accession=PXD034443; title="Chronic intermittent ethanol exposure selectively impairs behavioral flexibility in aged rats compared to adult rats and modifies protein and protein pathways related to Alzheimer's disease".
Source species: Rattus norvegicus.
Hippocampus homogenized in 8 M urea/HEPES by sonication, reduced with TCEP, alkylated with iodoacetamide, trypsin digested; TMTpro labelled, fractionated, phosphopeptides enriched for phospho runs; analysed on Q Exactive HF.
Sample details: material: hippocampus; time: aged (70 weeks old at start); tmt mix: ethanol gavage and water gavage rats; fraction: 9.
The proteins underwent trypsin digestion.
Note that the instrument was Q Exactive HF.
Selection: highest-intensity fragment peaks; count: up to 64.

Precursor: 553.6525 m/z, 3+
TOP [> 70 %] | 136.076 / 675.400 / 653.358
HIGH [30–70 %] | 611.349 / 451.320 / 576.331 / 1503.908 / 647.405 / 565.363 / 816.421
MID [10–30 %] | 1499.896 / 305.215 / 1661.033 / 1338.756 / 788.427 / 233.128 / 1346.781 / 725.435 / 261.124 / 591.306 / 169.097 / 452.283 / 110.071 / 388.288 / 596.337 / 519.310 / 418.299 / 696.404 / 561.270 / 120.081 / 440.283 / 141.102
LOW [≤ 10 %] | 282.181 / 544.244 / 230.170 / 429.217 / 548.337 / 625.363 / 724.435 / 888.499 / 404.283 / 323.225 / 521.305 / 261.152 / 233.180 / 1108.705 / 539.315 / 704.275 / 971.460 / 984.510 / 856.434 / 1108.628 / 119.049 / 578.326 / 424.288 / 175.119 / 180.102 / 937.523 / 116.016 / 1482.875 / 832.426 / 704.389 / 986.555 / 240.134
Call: (+304.21)-VDGVPYLC(+57.02)K(+304.21), probability 0.99
Formula: C63[13C]14H125N13[15N]4O20S; Precursor error: -0.1 ppm; Intensity explained: 40%; Neutral mass: 1657.936 Da; Order not shown by the fragments: P5-Y6
Ion assignments:
136.076 → imm Y
305.215 → intact tag
404.283 → b1
451.320 → y1
519.310 → b2
548.337 → a3
576.331 → b3
611.349 → y2
647.405 → a4
675.400 → b4
724.435 → y3